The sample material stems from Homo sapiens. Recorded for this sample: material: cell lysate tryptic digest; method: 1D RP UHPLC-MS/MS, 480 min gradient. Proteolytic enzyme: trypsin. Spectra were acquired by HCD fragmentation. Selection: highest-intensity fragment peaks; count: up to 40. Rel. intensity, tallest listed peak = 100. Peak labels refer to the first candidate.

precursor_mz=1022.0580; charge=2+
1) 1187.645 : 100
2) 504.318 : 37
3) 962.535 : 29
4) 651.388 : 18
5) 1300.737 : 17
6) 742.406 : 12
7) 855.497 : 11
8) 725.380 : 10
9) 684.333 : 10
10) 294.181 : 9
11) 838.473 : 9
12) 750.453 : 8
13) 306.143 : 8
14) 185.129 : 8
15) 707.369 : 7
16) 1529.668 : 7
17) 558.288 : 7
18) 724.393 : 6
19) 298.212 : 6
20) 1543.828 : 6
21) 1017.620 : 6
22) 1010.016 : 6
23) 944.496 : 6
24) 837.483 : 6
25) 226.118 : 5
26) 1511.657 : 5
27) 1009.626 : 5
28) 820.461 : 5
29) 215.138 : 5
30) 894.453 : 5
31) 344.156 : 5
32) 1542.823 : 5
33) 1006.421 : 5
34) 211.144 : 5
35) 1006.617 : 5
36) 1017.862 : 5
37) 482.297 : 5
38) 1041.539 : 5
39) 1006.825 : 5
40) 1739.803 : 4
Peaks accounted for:
1187.645,y10
504.318,y4
962.535,y8
651.388,y5
1300.737,y11
742.406,b7
855.497,b8
725.380,b7-NH3
684.333,internal PQPDVF
294.181,y2
838.473,b8-NH3
750.453,y6
185.129,b2
724.393,b7-H2O
298.212,b3
1543.828,y13 13C
837.483,b8-H2O
226.118,internal PQ
215.138,internal LT
344.156,internal TNQ
1542.823,y13
211.144,internal LP
482.297,b5-H2O
Leading candidate: ALLTTNQLPQPDVFPLFK picked at isotope +1
ID confidence: probable
Next best: -
Modified residues: none
Elemental formula: C97H152N22O26
Calculated monoisotopic mass: 2041.1248 Da
Matched intensity: 78%
Cleavages seen: 10 of 17
From protein: Protein AATF (AATF, Q9NY61)
Species: Homo sapiens
Precursor neutral mass: 2042.101 Da (M+1 peak)
Residues the ladder does not order: A1-L2, N6-Q7, P9-Q10, P11-D12, P15-L16, F17-K18